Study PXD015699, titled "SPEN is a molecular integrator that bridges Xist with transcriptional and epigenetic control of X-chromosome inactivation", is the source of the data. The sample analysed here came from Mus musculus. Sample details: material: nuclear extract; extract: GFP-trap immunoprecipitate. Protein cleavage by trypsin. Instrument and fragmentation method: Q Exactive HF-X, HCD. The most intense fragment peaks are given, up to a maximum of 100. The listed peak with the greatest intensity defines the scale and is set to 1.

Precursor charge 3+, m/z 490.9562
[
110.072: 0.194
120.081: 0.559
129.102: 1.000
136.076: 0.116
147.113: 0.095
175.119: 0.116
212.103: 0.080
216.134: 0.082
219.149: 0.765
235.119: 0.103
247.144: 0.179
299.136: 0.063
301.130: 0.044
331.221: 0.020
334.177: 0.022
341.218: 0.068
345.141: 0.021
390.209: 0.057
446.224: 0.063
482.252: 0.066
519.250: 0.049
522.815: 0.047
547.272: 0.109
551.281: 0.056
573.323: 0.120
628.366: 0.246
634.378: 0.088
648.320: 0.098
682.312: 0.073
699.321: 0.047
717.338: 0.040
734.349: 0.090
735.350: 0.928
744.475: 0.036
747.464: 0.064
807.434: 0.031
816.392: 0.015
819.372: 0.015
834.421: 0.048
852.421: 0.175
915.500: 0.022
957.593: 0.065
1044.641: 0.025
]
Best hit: SKPNSPILHRPPK, firm, 99%
Formula: C66H111N21O17 | Calculated monoisotopic mass: 1469.8467 Da | Backbone bonds with an ion: 7 of 12 | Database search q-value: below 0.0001 | Protein: NAD-dependent protein deacylase sirtuin-6 (Sirt6, P59941) | Residues: 313-325 | Protein's organism: Mus musculus | Neutral mass: 1469.847 Da
Assigned peaks: 129.102 [y_1-H2O] | 628.366 [y_11++] | 110.072 [Imm-H] | 147.113 [y_1] | 634.378 [y_5] | 216.134 [b_2] | 341.218 [y_3] | 957.593 [y_8] | 747.464 [y_6] | 522.815 [y_9++] | 1044.641 [y_9]